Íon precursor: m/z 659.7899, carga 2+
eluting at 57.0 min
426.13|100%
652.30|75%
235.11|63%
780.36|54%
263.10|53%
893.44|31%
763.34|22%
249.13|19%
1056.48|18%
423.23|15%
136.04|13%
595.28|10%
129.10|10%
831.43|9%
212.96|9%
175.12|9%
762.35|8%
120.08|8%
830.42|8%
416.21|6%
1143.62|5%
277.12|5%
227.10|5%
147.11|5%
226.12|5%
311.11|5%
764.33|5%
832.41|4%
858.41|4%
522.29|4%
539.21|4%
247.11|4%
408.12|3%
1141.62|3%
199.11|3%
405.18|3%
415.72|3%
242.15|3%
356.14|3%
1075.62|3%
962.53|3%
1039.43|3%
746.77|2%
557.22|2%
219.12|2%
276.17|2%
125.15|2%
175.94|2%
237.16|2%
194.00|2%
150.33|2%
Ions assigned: y(1) +R at 175.12; y(2) +T at 276.17; y(3) +F at 423.23; y(5) +GD at 595.28; y(6) +G at 652.30; y(7) +Q at 780.36; y(8) +I at 893.44; y(9) +M[Dioxidation] at 1056.48; b(2) +DF at 263.10; b(3) +M[Dioxidation] at 426.13; b(4) +I at 539.21; y(7)-18 at 762.35; y(7)-17 at 763.34; b(3)-18 at 408.12; a(2) at 235.11; internal-IQ at 242.15; internal-M[Dioxidation]I-28 at 249.13; internal-M[Dioxidation]I at 277.12; internal-FM[Dioxidation] at 311.11; internal-M[Dioxidation]IQ at 405.18; imm. F at 120.08
ID: DFM[Dioxidation]IQGGDFTR
Certainty: probable, 90%
Also possible: none found
Molecular formula: C56H83N15O20S; Matched intensity: 79%; Order not fixed by the main ion series: D1-F2, G7-D8

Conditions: Sample source (organism): Bos taurus. Recorded for this sample: strain: German Holstein; material: kidney cortex and medulla; medium: total mixed ration, 15% crude protein. The protein sample was treated with trypsin for digestion. Spectra from Q Exactive HF.